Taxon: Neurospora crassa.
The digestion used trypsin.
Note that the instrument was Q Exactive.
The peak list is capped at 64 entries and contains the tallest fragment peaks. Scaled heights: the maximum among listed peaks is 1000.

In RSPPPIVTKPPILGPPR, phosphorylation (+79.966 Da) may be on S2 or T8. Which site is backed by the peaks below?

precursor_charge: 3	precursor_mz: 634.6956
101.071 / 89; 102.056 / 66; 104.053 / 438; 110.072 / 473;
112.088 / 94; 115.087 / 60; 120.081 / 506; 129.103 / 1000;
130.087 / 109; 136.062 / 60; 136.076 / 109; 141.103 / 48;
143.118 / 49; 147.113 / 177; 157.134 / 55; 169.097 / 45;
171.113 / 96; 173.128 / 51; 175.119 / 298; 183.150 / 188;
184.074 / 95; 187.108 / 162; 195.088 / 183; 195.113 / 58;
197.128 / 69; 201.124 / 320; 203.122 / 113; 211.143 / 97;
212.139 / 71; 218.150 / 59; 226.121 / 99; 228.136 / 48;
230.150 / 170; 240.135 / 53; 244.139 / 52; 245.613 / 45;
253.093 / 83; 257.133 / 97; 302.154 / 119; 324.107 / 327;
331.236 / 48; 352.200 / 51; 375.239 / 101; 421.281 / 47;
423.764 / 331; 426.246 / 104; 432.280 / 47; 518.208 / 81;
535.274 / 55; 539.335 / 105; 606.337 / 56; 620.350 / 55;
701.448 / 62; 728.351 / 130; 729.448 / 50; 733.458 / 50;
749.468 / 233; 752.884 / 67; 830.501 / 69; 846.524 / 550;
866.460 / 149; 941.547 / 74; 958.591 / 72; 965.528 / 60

Fits S2, not T8: b2 at 324.107, b4 at 518.208 and b6 at 728.351. The location is S2: RS(ph)PPPIVTKPPILGPPR.

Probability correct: 99%
Explained peaks: imm. R-NH3 at 112.09; y1 at 175.12; b2 at 324.11; y3-NH3 at 352.20; y7^2 at 375.24; int PPIL at 421.28; y8^2 at 423.76; y4 at 426.25; b4 at 518.21; y5 at 539.34; b6 at 728.35; b7-H3PO4 at 729.45; y7 at 749.47; y8 at 846.52; b9-H3PO4 at 958.59